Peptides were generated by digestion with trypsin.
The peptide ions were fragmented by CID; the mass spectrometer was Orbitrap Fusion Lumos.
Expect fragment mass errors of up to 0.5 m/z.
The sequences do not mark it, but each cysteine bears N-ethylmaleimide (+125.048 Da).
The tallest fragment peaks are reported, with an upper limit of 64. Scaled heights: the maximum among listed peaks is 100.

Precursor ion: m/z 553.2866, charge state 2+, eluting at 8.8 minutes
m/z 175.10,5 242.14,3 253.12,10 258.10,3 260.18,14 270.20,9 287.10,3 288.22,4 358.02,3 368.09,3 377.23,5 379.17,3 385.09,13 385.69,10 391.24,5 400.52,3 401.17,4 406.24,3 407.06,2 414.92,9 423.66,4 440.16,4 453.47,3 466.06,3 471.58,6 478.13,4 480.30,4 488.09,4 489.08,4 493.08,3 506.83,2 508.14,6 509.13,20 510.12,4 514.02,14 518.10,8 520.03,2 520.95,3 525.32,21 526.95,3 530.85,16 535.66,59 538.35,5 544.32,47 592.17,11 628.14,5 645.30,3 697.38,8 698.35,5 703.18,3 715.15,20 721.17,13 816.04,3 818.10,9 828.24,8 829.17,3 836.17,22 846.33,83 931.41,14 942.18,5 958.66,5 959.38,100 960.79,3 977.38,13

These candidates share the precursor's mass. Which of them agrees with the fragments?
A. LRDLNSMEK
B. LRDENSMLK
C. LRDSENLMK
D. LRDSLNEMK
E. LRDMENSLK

B - LRDENSMLK. Count of matched b and y ions: 7 for A, 17 for B, 12 for C, 10 for D and 10 for E.

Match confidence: firm
Annotated peaks: 959.38 is b8 | 846.33 is b7 | 544.32 is precursor-H2O^2+ | 836.17 is y7 | 715.15 is b6 | 260.18 is y2 | 931.41 is a8 | 514.02 is b4 | 721.17 is y6 | 385.09 is b3 | 592.17 is y5 | 253.12 is b2-NH3 | 270.20 is b2 | 697.38 is b6-H2O | 828.24 is b7-H2O | 391.24 is y3 | 628.14 is b5 | 478.13 is y4 | 368.09 is b3-NH3 | 703.18 is y6-H2O